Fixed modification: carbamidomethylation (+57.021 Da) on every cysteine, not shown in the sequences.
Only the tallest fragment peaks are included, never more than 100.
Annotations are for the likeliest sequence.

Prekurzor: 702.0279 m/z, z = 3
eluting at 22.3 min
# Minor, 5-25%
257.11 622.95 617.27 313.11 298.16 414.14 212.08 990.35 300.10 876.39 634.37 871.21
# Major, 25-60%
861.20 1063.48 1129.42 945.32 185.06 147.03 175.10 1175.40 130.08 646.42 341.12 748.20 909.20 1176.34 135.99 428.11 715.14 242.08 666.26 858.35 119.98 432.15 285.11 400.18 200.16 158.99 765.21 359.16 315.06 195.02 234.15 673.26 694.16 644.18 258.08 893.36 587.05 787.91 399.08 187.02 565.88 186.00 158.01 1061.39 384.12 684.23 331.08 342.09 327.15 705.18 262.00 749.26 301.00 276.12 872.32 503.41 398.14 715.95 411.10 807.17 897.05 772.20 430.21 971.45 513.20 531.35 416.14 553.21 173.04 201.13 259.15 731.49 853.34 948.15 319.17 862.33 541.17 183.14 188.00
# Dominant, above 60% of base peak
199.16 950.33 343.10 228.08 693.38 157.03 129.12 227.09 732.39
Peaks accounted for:
129.12: y1-H2O
135.99: immonium Y
147.03: y1
185.06: b2
234.15: y2
285.11: a3
313.11: b3
331.08: y3
400.18: b4
414.14: y4-H2O
432.15: y4
513.20: b5
644.18: y6
732.39: y13++
807.17: y7
853.34: y15++
Putative peptide: ALQSLQAYTLAHYPDTPSK - 0.99
PTMs: none; Theoretical neutral mass: 2103.0637 Da; Mass error: -0.9 ppm; Intensity explained: 17%; Bond coverage: 11 of 18; Protein: Nuclear hormone receptor FTZ-F1 beta (Hr39, Q05192); Protein positions: 747-765; Residues whose order the peaks leave open: A1-L2, A7-H12, P14-D15

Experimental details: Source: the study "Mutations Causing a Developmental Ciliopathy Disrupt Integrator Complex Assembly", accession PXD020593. The study's record names Drosophila melanogaster and Homo sapiens. Sample details: strain: S2. Digestion was done with trypsin. What were the spectra measured on? Orbitrap Fusion. Fragment masses are of low resolution, good to about 0.5 m/z.